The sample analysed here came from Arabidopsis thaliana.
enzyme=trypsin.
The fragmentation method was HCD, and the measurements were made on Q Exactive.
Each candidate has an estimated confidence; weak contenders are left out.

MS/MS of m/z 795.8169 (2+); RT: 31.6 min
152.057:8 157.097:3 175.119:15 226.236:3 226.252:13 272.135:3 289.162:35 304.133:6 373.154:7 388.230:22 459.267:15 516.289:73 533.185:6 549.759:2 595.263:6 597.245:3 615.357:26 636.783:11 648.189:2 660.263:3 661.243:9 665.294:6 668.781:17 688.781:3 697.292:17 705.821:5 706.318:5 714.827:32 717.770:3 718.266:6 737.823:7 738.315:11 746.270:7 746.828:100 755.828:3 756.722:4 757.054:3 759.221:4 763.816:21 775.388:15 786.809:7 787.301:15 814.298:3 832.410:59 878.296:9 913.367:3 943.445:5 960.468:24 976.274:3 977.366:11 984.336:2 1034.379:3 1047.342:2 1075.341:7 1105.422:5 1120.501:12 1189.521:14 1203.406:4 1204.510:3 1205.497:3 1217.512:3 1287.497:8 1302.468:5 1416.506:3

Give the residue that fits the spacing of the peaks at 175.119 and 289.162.
The distance between the peaks is 114.043, which fits the residue mass of asparagine (N), 114.043.

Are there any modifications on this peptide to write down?
Yes, it bears oxidation on M3, phosphorylation on S4, carbamidomethylation on C5 and carbamidomethylation on C8.

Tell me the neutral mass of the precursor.
Evaluating 2 × (m/z − 1.00728) gives 1589.619 Da.

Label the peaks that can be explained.
175.119 y(1); 289.162 y(2); 388.230 y(3); 459.267 y(4); 516.289 y(5); 615.357 y(6); 775.388 y(7); 832.410 y(8); 960.468 y(9); 1120.501 y(10); 1287.497 y(11); 717.770 y(12)^2; 157.097 b(2); 304.133 b(3); 759.221 b(6); 976.274 b(8); 1075.341 b(9); 1203.406 b(11); 1302.468 b(12); 1416.506 b(13); 272.135 y(2)-17; 943.445 y(9)-17; 1189.521 y(11)-98; 595.263 y(11)-98^2; 668.781 y(12)-98^2; 697.292 y(13)-98^2; 373.154 b(4)-98; 533.185 b(5)-98; 661.243 b(6)-98; 718.266 b(7)-98; 878.296 b(8)-98; 977.366 b(9)-98; 1034.379 b(10)-98; 1105.422 b(11)-98; 1047.342 a(9); 746.828 parent-98^2; 763.816 parent-64^2; 786.809 parent-18^2; 787.301 parent-17^2

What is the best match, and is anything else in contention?
VGM(+15.99)S(+79.97)C(+57.02)QGC(+57.02)VGAVNR
Certainty: very high, 99%
Alternatives: n/a

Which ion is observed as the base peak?
It is parent-98^2 at m/z 746.828: the whole peptide after loss of phosphoric acid.

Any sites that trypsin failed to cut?
No, none.